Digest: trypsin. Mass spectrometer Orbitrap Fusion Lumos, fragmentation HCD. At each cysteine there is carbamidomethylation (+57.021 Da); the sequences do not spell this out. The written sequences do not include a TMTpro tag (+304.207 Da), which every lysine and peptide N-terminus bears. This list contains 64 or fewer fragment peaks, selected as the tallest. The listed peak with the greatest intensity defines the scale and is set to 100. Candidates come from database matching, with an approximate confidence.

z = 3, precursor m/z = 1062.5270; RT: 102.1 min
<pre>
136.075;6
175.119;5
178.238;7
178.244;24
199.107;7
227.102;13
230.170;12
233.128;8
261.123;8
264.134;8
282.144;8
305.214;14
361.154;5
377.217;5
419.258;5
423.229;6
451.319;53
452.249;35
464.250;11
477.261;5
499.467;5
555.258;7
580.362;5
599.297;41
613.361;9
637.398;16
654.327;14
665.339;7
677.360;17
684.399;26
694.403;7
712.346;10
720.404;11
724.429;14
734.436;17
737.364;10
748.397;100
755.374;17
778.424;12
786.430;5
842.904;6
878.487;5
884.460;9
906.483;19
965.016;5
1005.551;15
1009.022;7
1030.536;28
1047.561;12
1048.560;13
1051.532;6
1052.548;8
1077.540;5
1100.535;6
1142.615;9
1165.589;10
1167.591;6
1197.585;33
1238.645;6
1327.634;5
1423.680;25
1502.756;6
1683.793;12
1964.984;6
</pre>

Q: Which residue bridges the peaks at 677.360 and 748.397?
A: Observed difference: 71.037. Matching residue: alanine (A). Residue mass: 71.037.

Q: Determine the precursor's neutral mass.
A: 3184.559 Da. Working: subtract the proton mass 1.00728 from the m/z, then multiply by 3.

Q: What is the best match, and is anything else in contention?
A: M[Oxidation]PQAPPSLCVTPYPEPSECSWK, probability 99%

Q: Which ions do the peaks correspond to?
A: 136.075 (imm. Y), 199.107 (TP internal), 227.102 (PE internal), 233.128 (PY-CO internal), 261.123 (PY internal), 264.134 (PPS-H2O internal), 282.144 (PPS internal), 305.214 (tag ion), 361.154 (SLC internal), 451.319 (y1), 452.249 (b1), 555.258 (PPSLC internal), 599.297 (y7++), 613.361 (b3-CH4SO), 637.398 (y2), 654.327 (PPSLCV internal), 677.360 (b3), 684.399 (b4-CH4SO), 712.346 (y9++), 720.404 (a4), 724.429 (y3), 748.397 (b4), 884.460 (y4), 1100.535 (y6), 1142.615 (b8), 1197.585 (y7), 1238.645 (b9-CH4SO), 1423.680 (y9), 1502.756 (b11), 1683.793 (y11)